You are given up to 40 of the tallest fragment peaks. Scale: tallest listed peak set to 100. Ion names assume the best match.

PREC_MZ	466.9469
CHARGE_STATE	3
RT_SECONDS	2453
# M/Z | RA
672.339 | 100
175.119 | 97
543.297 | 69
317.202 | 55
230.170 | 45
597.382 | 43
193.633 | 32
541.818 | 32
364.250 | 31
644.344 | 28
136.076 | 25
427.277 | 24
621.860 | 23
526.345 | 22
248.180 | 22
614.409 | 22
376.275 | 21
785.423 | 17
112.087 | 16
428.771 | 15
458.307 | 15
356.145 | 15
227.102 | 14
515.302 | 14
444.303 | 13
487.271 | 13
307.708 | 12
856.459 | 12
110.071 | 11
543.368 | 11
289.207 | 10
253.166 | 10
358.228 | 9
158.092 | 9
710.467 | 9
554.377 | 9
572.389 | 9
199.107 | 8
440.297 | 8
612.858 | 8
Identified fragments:
112.087,immonium R-17
158.092,y1-17
175.119,y1
199.107,int PE-28
227.102,int PE
230.170,intact tag
289.207,a1
307.708,y5^2
317.202,b1
356.145,int PEE
364.250,y6^2
427.277,y3-17
428.771,y7^2
440.297,int AVLR
444.303,y3
515.302,a3
526.345,y4-17
541.818,y9^2
543.297,b3
543.368,y4
597.382,y5-17
612.858,b9^2
614.409,y5
644.344,a4
672.339,b4
710.467,y6-17
785.423,b5
856.459,b6
Proposed sequence: [TMT6plex]-SPEEIAVLRR
Reliability: near certain, 99%
Modifications: a TMT 6/10/11-plex tag on the N-terminus; Monoisotopic mass: 1397.8194 Da; Precursor mass error: -0.3 ppm; Matched intensity: 79%; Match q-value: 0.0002; Neutral mass: 1397.819 Da; Residues the ladder does not order: P2-E3, L8-R9

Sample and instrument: Enzymatic digestion was performed using trypsin.